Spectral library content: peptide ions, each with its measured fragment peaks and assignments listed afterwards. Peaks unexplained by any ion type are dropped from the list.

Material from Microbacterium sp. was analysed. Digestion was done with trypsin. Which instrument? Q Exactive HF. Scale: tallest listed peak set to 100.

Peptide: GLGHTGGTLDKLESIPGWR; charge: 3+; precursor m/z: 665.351
143.118 | 28 [a2]
159.077 | 2 [int. TG]
159.091 | 6 [imm. W]
167.093 | 15 [int. GH-CO]
171.112 | 11 [b2]
175.119 | 21 [y1]
187.143 | 2 [int. TL-CO]
195.087 | 19 [int. GH]
200.139 | 2 [a3]
201.122 | 2 [int. SI]
215.140 | 5 [int. TL]
216.096 | 2 [int. TGG]
228.134 | 2 [b3]
239.114 | 2 [int. HT]
243.133 | 8 [int. LE]
244.130 | 13 [int. DK]
296.135 | 3 [int. GHT]
329.181 | 2 [int. GGTL]
330.166 | 6 [int. TLD]
337.197 | 19 [a4]
365.194 | 15 [b4]
438.247 | 3 [a5]
448.232 | 6 [b5-H2O]
466.238 | 13 [b5]
498.245 | 17 [y4-NH3]
515.272 | 100 [y4]
562.270 | 2 [b7-H2O]
580.283 | 2 [b7]
628.358 | 12 [y5]
663.312 | 4 [b8-H2O]
681.333 | 8 [b8]
715.388 | 52 [y6]
776.405 | 9 [b9-H2O]
794.413 | 10 [b9]
826.415 | 7 [y7-H2O]
844.430 | 74 [y7]
891.428 | 8 [b10-H2O]
909.445 | 22 [b10]
957.514 | 44 [y8]
1037.537 | 7 [b11]
1085.607 | 6 [y9]
1200.626 | 7 [y10]
Estimated confidence: 99%